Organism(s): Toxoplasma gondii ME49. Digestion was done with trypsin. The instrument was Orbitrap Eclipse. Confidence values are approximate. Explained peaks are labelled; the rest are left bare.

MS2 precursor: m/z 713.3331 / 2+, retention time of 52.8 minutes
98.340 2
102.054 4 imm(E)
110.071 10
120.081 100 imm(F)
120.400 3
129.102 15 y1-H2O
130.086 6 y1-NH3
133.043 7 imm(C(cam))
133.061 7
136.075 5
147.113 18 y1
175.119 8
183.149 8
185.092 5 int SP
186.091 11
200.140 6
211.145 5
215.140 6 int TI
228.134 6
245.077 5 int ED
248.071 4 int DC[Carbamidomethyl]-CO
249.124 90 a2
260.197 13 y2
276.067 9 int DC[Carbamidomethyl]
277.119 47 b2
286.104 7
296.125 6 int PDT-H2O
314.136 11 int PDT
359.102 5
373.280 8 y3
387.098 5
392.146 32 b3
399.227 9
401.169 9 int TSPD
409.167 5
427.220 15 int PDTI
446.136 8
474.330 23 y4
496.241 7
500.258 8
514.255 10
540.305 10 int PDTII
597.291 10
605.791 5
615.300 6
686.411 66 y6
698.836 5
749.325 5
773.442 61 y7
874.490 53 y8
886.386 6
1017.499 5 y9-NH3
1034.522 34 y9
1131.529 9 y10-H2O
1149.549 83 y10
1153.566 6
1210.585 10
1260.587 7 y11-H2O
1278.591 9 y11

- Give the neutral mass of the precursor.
  1424.652 Da = 2 × (m/z − 1.00728).

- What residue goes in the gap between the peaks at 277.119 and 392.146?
  Delta = 115.027; match: aspartate (D) (residue mass 115.027).

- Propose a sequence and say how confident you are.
  FEDC[Carbamidomethyl]TSPDTIIK
Probability: 99%

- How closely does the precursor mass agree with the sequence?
  The expected m/z is 713.3319, making the error +1.6 ppm.

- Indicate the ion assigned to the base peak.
  It is imm(F) at m/z 120.081: the immonium ion of phenylalanine.

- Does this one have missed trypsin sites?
  Count: 0.

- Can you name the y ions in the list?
  y1, y2, y3, y4, y6, y7, y8, y9, y10 and y11.